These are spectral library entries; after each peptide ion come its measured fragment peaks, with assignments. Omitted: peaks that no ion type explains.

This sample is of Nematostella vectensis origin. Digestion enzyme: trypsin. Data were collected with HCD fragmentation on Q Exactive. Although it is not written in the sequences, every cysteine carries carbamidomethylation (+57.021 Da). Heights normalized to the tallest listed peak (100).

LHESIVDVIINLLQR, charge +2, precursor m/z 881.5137
	175.119=19 <y1>
	201.124=6 <int(SI)>
	223.155=21 <a2>
	228.133=4 <int(IN)>
	242.151=3 <int(LQ)>
	251.150=100 <b2>
	267.108=14 <int(HE)>
	341.216=3 <int(IIN)>
	380.192=57 <b3>
	416.260=3 <y3>
	449.214=11 <b4-18>
	467.224=25 <b4>
	552.315=12 <a5>
	562.299=23 <b5-18>
	580.313=18 <b5>
	643.386=14 <y5>
	661.366=4 <b6-18>
	679.375=11 <b6>
	756.472=16 <y6>
	794.398=6 <b7>
	824.971=14 <y14^2+>
	825.468=16 <y14^2+ isotope>
	869.558=23 <y7>
	872.510=6 <p-18^2+>
	893.471=10 <b8>
	968.625=29 <y8>
	1006.552=5 <b9>
	1083.656=40 <y9>
	1182.719=54 <y10>
	1295.802=16 <y11>
	1382.841=38 <y12>
	1511.890=46 <y13>
Confidence: 99%

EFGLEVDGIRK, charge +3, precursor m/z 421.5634
	102.055=18 <a1>
	120.081=100 <immonium F>
	129.103=6 <y1-18>
	143.118=85 <int(GL-28)>
	147.113=8 <y1>
	171.113=44 <int(GL)>
	201.123=21 <int(EV-28)>
	229.118=6 <int(EV)>
	237.163=19 <y4^2+>
	249.123=17 <a2>
	259.108=18 <b2-18>
	294.677=8 <y5^2+>
	300.155=22 <int(GLE)>
	303.213=6 <y2>
	344.209=9 <y6^2+>
	399.727=50 <y7-18^2+>
	408.732=22 <y7^2+>
	465.273=8 <y8^2+>
	473.320=44 <y4>
	493.783=37 <y9^2+>
	588.345=55 <y5>
	687.416=27 <y6>
	816.456=24 <y7>
Confidence: 99%

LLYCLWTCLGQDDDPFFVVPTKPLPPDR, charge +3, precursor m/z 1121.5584
	245.129=4 <int(PF)>
	246.127=8 <int(CL-28)>
	274.122=9 <int(CL)>
	296.106=2 <int(YC-28)>
	296.197=4 <int(VVP)>
	300.171=2 <int(LW)>
	324.101=15 <int(YC)>
	327.202=5 <int(PTK)>
	390.239=8 <b3>
	437.185=21 <int(LYC)>
	460.201=6 <int(CLW)>
	467.224=3 <y4-17>
	484.252=27 <y4>
	491.266=5 <int(PFFV)>
	510.796=14 <y9^2+>
	522.274=6 <a4>
	537.340=2 <int(PTKPL)>
	550.270=17 <b4>
	560.330=7 <y10^2+>
	561.250=5 <int(CLWT)>
	590.335=4 <int(PFFVV)>
	623.263=4 <int(YCLW)>
	635.362=7 <a5>
	663.352=10 <b5>
	683.396=3 <y12^2+>
	694.388=39 <y6>
	805.456=30 <y14^2+>
	821.439=5 <a6>
	849.432=12 <b6>
	862.972=6 <y15^2+>
	920.485=5 <y16^2+>
	923.524=4 <y8>
	932.471=4 <b7-18>
	950.479=5 <b7>
	977.997=6 <y17^2+>
	1020.583=100 <y9>
	1033.519=4 <y18-17^2+>
	1042.031=4 <y18^2+>
	1070.540=32 <y19^2+>
	1110.512=4 <b8>
	1119.652=28 <y10>
	1127.079=14 <y20^2+>
	1198.591=4 <y21-17^2+>
	1207.101=16 <y21^2+>
	1218.719=14 <y11>
	1223.598=3 <b9>
	1257.629=31 <y22^2+>
	1341.665=2 <y23-18^2+>
	1342.160=4 <y23-18^2+ isotope>
	1350.661=23 <y23^2+>
	1365.798=8 <y12>
	1407.201=8 <y24^2+>
	1487.228=4 <y25^2+>
	1512.869=2 <y13>
	1568.750=2 <y26^2+>
	1609.912=33 <y14>
	1724.933=5 <y15>
	1839.960=3 <y16>
	1955.006=2 <y17>
Confidence: 99%

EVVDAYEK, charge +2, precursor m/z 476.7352
	72.081=100 <immonium V>
	84.045=3 <immonium E-18>
	84.081=6 <immonium K-17>
	102.055=7 <a1>
	129.103=8 <y1-18>
	130.086=4 <y1-17>
	136.076=10 <immonium Y>
	147.113=14 <y1>
	187.108=4 <int(VD-28)>
	201.123=41 <a2>
	211.108=9 <b2-18>
	215.103=13 <int(VD)>
	229.118=8 <b2>
	235.107=1 <int(AY)>
	258.145=8 <y2-18>
	265.117=1 <int(YE-28)>
	276.155=15 <y2>
	286.139=5 <int(VDA)>
	293.113=4 <int(YE)>
	310.176=4 <b3-18>
	350.134=3 <int(DAY)>
	362.679=4 <y6^2+>
	421.209=1 <y3-18>
	425.202=5 <b4-18>
	439.219=11 <y3>
	479.179=3 <int(DAYE)>
	496.237=1 <b5-18>
	510.255=21 <y4>
	607.269=1 <y5-18>
	625.283=41 <y5>
	724.351=19 <y6>
Confidence: 99%

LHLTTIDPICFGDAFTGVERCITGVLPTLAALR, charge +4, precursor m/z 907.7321
	251.151=15 <b2>
	258.146=5 <int(TGV)>
	280.112=5 <int(CF-28)>
	308.105=2 <int(CF)>
	320.124=4 <int(FGD)>
	364.234=12 <b3>
	365.127=2 <int(CFG)>
	371.177=5 <int(PIC)>
	371.232=14 <y7^2+>
	430.275=5 <y4>
	446.249=11 <b8^2+>
	465.282=2 <b4>
	480.156=4 <int(CFGD)>
	543.359=2 <y5>
	548.317=4 <b5-18>
	566.331=3 <b5>
	582.809=3 <b10^2+>
	644.405=2 <y6>
	661.405=9 <b6-18>
	679.413=14 <b6>
	741.462=100 <y7>
	777.886=9 <b14^2+>
	794.441=52 <b7>
	854.552=16 <y8>
	891.488=4 <b8>
	904.500=3 <y17-18^2+>
	953.617=3 <y9>
	1004.573=25 <b9>
	1010.637=11 <y10>
	1111.689=42 <y11>
	1122.570=4 <b20^2+>
	1150.095=3 <y22-18^2+>
	1164.613=8 <b10>
	1224.763=4 <y12>
	1303.655=5 <y24-18^2+>
	1309.637=3 <b23^2+>
	1311.671=17 <b11>
	1387.684=10 <b25^2+>
Confidence: 99%

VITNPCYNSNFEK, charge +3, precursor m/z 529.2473
	120.081=40 <immonium F>
	129.102=32 <y1-18>
	130.086=13 <y1-17>
	133.043=12 <immonium C(cam)>
	136.076=100 <immonium Y>
	147.113=27 <y1>
	185.165=58 <a2>
	213.160=27 <b2>
	258.145=13 <y2-18>
	276.156=10 <y2>
	296.196=6 <b3-18>
	410.240=11 <b4-18>
	423.224=8 <y3>
	428.251=23 <b4>
	537.269=8 <y4>
	571.236=8 <y9-17^2+>
	579.746=17 <y9^2+>
	624.298=22 <y5>
	721.317=6 <y6-17>
	738.342=31 <y6>
	884.385=7 <y7-17>
	901.408=25 <y7>
	1061.443=7 <y8>
	1158.485=8 <y9>
Confidence: 99%